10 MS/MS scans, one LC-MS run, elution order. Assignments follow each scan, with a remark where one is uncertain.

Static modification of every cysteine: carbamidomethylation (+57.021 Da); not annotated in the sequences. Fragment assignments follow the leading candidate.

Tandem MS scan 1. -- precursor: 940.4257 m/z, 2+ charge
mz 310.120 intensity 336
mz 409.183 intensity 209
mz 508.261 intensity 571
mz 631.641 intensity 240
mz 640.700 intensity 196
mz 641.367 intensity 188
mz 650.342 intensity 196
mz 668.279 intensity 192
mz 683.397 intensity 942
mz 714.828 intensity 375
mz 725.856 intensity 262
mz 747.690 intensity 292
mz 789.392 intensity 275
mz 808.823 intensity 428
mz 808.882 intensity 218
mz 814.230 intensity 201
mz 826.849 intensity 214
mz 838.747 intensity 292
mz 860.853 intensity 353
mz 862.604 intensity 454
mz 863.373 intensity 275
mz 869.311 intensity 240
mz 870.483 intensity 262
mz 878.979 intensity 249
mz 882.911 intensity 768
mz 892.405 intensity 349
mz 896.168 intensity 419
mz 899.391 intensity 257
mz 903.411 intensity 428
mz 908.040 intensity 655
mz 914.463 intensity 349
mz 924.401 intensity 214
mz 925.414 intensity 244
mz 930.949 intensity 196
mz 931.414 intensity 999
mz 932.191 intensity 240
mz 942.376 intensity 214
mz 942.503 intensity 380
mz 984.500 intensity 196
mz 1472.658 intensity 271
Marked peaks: 683.40 -> y6; 984.50 -> y9 +DAD; 882.91 -> y17++; 310.12 -> b3 +DHG; 409.18 -> b4 +V; 508.26 -> b5 +V; 931.41 -> precursor-H2O++
Interpretation: DHGVVSADDDADGKVHSR (confidence 90%)

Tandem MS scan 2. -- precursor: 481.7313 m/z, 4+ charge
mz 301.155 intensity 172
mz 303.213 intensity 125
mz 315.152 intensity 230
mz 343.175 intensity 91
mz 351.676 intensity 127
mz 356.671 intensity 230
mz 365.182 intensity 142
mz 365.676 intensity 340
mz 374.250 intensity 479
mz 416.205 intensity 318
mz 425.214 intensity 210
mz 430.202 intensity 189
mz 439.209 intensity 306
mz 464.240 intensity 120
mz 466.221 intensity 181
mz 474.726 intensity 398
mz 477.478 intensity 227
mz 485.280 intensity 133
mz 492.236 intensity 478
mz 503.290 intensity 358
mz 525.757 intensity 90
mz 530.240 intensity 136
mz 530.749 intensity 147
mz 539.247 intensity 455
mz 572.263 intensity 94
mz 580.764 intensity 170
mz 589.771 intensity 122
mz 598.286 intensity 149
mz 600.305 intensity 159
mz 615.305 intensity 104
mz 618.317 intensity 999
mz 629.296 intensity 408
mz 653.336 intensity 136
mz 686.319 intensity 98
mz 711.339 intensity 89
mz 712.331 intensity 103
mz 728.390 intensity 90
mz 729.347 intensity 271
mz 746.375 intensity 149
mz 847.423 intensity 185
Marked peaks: 303.21 -> y2 +KR; 374.25 -> y3 +A; 503.29 -> y4 +E; 618.32 -> y5 +D; 746.38 -> y6 +Q; 847.42 -> y7 +T; 492.24 -> b4; 629.30 -> b5 +H; 315.15 -> b5++; 365.68 -> b6++ +T; 439.21 -> b7++ +F; 474.73 -> b8++ +A; 539.25 -> b9++ +E; 589.77 -> b10++ +T; 485.28 -> y4-H2O; 600.31 -> y5-H2O; 729.35 -> y6-NH3; 365.18 -> y6-NH3++; 712.33 -> b6-H2O; 356.67 -> b6-H2O++; 430.20 -> b7-H2O++; 530.24 -> b9-H2O++; 580.76 -> b10-H2O++; 464.24 -> a4; 477.48 -> precursor-NH3++++
Interpretation: RFMGHTFAETQDEAKR (confidence 99%)

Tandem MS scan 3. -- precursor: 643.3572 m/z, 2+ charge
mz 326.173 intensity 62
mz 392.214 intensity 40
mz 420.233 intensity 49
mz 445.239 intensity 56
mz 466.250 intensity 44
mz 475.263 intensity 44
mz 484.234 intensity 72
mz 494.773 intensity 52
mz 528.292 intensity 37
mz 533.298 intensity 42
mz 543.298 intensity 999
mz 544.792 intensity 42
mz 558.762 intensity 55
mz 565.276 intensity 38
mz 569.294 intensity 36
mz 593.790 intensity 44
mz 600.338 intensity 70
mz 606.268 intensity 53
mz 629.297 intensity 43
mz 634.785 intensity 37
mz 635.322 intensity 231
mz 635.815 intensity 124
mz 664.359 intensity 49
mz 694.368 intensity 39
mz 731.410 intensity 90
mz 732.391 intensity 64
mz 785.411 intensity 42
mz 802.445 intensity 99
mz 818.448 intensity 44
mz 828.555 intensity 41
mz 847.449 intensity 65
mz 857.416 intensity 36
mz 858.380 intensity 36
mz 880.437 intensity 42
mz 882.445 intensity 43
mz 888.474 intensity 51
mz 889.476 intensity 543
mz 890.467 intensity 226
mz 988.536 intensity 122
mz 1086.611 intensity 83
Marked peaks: 731.41 -> y6; 802.45 -> y7 +A; 889.48 -> y8 +S; 445.24 -> y8++; 988.54 -> y9 +V; 494.77 -> y9++; 543.30 -> y10++ +P; 785.41 -> y7-NH3
Interpretation: SLPVSAEEGLKR (confidence 90%)

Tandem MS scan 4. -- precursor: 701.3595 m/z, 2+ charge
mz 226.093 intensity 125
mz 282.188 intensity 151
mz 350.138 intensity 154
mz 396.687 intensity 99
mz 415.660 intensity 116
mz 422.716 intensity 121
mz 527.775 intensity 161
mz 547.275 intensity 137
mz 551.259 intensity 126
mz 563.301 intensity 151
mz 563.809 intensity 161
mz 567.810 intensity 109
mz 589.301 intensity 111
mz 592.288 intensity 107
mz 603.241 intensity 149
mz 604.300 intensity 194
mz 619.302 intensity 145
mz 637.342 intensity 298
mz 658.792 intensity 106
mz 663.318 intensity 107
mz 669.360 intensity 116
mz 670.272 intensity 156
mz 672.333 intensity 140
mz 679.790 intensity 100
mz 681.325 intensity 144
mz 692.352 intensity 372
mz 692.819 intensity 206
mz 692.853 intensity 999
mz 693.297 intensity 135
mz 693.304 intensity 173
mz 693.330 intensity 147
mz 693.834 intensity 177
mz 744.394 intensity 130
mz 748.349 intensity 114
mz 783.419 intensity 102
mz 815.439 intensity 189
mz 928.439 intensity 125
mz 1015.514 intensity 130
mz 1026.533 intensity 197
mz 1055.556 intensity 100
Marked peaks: 783.42 -> y6; 1026.53 -> y8 +DK; 563.30 -> y9++ +V; 619.30 -> b5; 748.35 -> b6 +E; 637.34 -> y5-NH3; 422.72 -> b7-NH3++; 551.26 -> b9-NH3++; 692.35 -> precursor-H2O++; 692.85 -> precursor-NH3++
Interpretation: EFVDKELWAHK (confidence 90%)

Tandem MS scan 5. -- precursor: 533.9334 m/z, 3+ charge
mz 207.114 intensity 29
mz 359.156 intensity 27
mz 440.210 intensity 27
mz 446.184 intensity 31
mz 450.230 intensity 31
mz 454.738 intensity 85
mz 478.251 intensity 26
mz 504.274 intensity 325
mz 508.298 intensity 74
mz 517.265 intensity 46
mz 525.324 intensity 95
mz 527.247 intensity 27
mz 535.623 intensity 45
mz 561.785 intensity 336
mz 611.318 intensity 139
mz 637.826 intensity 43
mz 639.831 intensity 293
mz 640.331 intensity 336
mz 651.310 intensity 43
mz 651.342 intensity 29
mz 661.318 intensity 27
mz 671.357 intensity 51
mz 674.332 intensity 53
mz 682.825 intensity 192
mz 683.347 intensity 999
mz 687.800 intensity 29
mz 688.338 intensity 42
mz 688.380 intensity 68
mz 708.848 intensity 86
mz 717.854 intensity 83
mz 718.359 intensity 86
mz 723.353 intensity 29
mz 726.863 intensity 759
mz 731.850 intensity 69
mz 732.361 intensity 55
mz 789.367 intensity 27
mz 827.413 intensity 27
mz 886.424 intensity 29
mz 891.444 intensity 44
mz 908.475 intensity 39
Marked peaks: 525.32 -> y4; 688.38 -> y5 +Y; 908.48 -> y7 +GY; 454.74 -> y7++; 504.27 -> y8++ +V; 561.79 -> y9++ +D; 611.32 -> y10++ +V; 639.83 -> y11++ +G; 683.35 -> y12++ +S; 726.86 -> y13++ +S; 508.30 -> y4-NH3; 671.36 -> y5-NH3; 891.44 -> y7-NH3; 717.85 -> y13-H2O++; 207.11 -> a2; 359.16 -> int(SGVD); 640.33 -> y11++ isotope; 718.36 -> y13-H2O++ isotope
Interpretation: FSSGVDVGYYPRPR (confidence 99%)

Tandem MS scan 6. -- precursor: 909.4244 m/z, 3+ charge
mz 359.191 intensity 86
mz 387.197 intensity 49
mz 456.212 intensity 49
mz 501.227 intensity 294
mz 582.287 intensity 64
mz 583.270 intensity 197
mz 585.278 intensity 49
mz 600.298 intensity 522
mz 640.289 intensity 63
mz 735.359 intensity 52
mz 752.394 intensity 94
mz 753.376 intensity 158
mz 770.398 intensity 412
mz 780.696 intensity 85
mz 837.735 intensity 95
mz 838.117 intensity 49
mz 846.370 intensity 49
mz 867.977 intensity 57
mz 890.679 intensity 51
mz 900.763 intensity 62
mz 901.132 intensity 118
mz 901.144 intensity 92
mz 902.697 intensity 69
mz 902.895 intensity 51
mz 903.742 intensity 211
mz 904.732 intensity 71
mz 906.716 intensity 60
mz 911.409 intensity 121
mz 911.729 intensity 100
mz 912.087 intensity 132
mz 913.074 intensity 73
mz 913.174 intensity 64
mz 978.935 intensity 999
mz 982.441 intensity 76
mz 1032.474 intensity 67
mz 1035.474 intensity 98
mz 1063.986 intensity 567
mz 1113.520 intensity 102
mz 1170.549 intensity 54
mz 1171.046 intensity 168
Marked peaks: 978.94 -> y19++; 1035.47 -> y20++ +L; 1063.99 -> y21++ +G; 1113.52 -> y22++ +V; 1170.55 -> y23++ +N; 501.23 -> b5; 600.30 -> b6 +V; 770.40 -> b8 +GL; 911.41 -> y9-NH3; 456.21 -> y9-NH3++; 582.29 -> b6-H2O; 583.27 -> b6-NH3; 640.29 -> b7-NH3; 752.39 -> b8-H2O; 753.38 -> b8-NH3; 903.74 -> precursor-NH3+++
Interpretation: TDGLNVGLPEGQMGNSEVGHM(+15.99)NLGAGR (confidence 50%); else TDGLNVGLPEGQM(+15.99)GNSEVGHMNLGAGR (confidence 10%)

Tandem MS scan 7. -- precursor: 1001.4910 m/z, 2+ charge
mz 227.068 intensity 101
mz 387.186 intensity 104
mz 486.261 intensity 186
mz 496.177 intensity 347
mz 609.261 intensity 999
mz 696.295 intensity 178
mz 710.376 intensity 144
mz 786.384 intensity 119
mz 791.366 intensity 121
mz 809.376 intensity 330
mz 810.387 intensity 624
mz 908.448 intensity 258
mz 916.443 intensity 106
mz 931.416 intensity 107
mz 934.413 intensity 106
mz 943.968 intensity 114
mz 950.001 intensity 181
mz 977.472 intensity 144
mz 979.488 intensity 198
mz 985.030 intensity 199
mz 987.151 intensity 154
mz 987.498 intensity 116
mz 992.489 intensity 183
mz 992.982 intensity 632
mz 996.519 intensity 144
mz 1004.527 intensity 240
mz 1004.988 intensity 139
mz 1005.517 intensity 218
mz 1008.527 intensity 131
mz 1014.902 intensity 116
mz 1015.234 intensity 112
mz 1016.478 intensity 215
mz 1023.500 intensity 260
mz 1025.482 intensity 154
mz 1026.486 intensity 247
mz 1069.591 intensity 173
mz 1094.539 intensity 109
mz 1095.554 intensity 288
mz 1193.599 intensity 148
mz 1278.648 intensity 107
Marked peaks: 810.39 -> y7; 1023.50 -> y9 +NV; 1094.54 -> y10 +A; 1193.60 -> y11 +V; 943.97 -> y17++; 496.18 -> b4; 609.26 -> b5 +I; 696.30 -> b6 +S; 809.38 -> b7 +I; 908.45 -> b8 +V; 979.49 -> b9 +A; 791.37 -> b7-H2O; 992.49 -> precursor-H2O++; 992.98 -> precursor-NH3++
Interpretation: DHDQISIVANVGNFSMVR (confidence 90%)

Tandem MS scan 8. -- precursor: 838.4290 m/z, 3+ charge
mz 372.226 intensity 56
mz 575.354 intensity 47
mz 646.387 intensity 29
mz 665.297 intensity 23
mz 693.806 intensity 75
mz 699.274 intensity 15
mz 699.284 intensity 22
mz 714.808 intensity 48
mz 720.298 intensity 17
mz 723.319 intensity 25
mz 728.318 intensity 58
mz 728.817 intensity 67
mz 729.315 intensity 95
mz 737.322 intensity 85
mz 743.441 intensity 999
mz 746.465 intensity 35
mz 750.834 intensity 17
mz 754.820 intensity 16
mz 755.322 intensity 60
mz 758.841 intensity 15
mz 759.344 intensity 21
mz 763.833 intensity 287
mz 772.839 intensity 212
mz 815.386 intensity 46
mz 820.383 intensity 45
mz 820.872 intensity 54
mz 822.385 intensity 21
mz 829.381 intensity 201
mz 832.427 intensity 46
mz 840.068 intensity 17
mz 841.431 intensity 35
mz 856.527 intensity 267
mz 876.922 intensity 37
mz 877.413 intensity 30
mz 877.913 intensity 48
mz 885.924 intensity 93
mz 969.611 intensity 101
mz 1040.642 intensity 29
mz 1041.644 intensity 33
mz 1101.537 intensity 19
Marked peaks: 575.35 -> y5; 646.39 -> y6 +A; 743.44 -> y7 +P; 372.23 -> y7++; 856.53 -> y8 +I; 969.61 -> y9 +I; 1040.64 -> y10 +A; 665.30 -> b11++; 693.81 -> b12++ +G; 737.32 -> b13++ +S; 772.84 -> b14++ +A; 829.38 -> b15++ +I; 885.92 -> b16++ +I; 728.32 -> b13-H2O++; 763.83 -> b14-H2O++; 820.38 -> b15-H2O++; 820.87 -> b15-NH3++; 876.92 -> b16-H2O++; 877.41 -> b16-NH3++; 832.43 -> precursor-H2O+++; 728.82 -> b13-H2O++ isotope; 729.32 -> b13-H2O++ 2nd isotope; 877.91 -> b16-NH3++ isotope; 1041.64 -> y10 isotope
Interpretation: TLVFNHDSWDNGSAIIPAPAFLK (confidence 90%)

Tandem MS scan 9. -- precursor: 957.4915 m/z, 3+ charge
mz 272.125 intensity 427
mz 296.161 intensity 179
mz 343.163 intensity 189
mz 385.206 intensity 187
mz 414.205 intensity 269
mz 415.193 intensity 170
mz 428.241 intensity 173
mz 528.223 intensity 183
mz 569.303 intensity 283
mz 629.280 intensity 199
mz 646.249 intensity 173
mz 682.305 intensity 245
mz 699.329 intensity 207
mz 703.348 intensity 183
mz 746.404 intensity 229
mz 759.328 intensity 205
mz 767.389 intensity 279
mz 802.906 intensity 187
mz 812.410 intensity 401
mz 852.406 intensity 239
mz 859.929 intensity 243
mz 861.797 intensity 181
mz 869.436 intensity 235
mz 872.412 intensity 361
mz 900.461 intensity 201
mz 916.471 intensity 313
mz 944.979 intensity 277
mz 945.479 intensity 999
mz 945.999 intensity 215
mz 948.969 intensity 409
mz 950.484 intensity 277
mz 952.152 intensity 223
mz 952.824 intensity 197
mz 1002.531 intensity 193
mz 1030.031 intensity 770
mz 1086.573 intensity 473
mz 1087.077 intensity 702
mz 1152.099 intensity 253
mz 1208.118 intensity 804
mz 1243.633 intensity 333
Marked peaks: 569.30 -> y4; 767.39 -> y13++; 802.91 -> y14++ +A; 859.93 -> y15++ +N; 916.47 -> y16++ +I; 944.98 -> y17++ +G; 1030.03 -> y19++ +GL; 1086.57 -> y20++ +L; 1208.12 -> y22++ +NE; 1243.63 -> y23++ +A; 272.13 -> b3 +AAE; 385.21 -> b4 +L; 699.33 -> b7 +ANE; 812.41 -> b8 +L; 869.44 -> b9 +G; 682.31 -> b7-NH3; 852.41 -> b9-NH3; 343.16 -> int(LDN); 1087.08 -> y20++ isotope
Interpretation: AAELANELGLGINAGHDLSLDNIQFFK (confidence 90%)

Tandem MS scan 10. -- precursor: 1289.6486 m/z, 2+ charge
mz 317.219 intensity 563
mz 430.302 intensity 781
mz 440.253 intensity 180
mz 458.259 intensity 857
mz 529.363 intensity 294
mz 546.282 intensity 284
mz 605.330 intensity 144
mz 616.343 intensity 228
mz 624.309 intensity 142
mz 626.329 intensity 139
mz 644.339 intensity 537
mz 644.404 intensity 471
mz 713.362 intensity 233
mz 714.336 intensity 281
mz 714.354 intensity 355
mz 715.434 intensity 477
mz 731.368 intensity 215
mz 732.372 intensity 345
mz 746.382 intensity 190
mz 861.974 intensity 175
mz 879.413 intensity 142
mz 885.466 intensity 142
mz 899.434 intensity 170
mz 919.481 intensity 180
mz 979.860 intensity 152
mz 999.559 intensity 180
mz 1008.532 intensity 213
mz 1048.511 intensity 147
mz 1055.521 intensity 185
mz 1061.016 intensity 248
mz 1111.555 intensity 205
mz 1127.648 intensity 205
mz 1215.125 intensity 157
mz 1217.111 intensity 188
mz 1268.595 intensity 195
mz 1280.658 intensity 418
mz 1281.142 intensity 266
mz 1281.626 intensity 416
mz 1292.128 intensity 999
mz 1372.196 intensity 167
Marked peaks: 317.22 -> y3 +LGK; 430.30 -> y4 +I; 529.36 -> y5 +V; 644.40 -> y6 +D; 715.43 -> y7 +A; 1127.65 -> y12; 1061.02 -> y20++; 458.26 -> b5; 644.34 -> b6 +W; 731.37 -> b7 +S; 440.25 -> b5-H2O; 626.33 -> b6-H2O; 713.36 -> b7-H2O; 899.43 -> b8-H2O; 616.34 -> a6; 1280.66 -> precursor-H2O++; 1281.14 -> precursor-NH3++
Interpretation: SSALVWSWFNGSEGGNALADVILGK (confidence 90%)

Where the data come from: The material is from Flavobacterium sp. F52. Sample details: strain: DSM2064 (UW101); material: whole cells; medium: minimal A medium with xyloglucan. Proteins were digested with trypsin. The spectra were recorded on Orbitrap Fusion.